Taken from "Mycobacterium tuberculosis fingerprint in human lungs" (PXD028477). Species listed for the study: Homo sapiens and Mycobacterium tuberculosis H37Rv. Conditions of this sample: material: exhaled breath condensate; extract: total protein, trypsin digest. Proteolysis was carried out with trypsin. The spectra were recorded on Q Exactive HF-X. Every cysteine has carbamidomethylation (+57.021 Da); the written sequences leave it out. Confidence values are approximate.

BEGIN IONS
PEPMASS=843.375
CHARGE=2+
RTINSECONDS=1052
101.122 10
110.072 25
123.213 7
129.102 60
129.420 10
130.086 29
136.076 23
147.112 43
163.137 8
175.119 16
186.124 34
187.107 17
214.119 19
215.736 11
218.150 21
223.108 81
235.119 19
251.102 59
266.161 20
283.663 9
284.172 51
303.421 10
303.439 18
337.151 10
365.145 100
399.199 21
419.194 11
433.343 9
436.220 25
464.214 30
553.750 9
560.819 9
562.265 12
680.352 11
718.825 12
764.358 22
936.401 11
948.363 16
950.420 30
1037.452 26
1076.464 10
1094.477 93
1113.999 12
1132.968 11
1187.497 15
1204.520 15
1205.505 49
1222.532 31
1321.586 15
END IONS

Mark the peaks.
147.112 [y1], 284.172 [y2], 399.199 [y3], 562.265 [y4], 764.358 [y6], 950.420 [y8], 1037.452 [y9], 1094.477 [y10], 1222.532 [y11], 1321.586 [y12], 251.102 [b2], 365.145 [b3], 464.214 [b4], 129.102 [y1-18], 130.086 [y1-17], 266.161 [y2-18], 1076.464 [y10-18], 1204.520 [y11-18], 1205.505 [y11-17], 223.108 [a2], 337.151 [a3], 436.220 [a4], 186.124 [int NV-28], 214.119 [int NV], 110.072 [immonium H], 136.076 [immonium Y]

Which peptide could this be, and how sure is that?
SYNVQGSGETTYDHK
How sure: 99%
Other candidates: none in contention

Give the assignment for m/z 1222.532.
m/z 1222.532 is due to y11, that is, the last 11 residues (QGSGETTYDHK), charge 1+.

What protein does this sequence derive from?
Apolipoprotein B-100 (APOB, P04114, Homo sapiens), residues 1401 to 1415.

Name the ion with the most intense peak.
The peak at m/z 365.145 is b3: the first 3 residues (SYN), charge 1+.